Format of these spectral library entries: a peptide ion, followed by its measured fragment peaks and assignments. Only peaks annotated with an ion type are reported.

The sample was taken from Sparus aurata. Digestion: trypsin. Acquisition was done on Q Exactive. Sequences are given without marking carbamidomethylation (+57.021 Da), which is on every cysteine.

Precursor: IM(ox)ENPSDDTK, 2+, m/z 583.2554
84.045 [258] <immonium E-H2O>; 84.082 [507] <immonium K-NH3>; 86.097 [999] <immonium L/I>; 102.056 [130] <immonium E>; 129.103 [528] <y1-H2O>; 130.087 [208] <y1-NH3>; 147.113 [307] <y1>; 197.129 [193] <b2-CH4SO>; 230.151 [89] <y2-H2O>; 248.161 [387] <y2>
261.127 [368] <b2>; 331.654 [74] <y6^2>; 363.187 [152] <y3>; 391.129 [102] <int M(ox)EN>; 415.147 [232] <int PSDD>; 551.253 [126] <p-CH4SO^2>; 565.245 [94] <y5>; 662.298 [538] <y6>; 776.343 [146] <y7>; 887.372 [121] <y8-H2O>
905.383 [294] <y8>
Match confidence: near certain

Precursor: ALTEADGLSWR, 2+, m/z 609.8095
86.097 [999] <immonium L/I>; 157.133 [570] <a2>; 185.129 [234] <b2>; 448.228 [252] <y3>; 618.335 [398] <y5>; 733.357 [213] <y6>; 804.398 [371] <y7>
Match confidence: near certain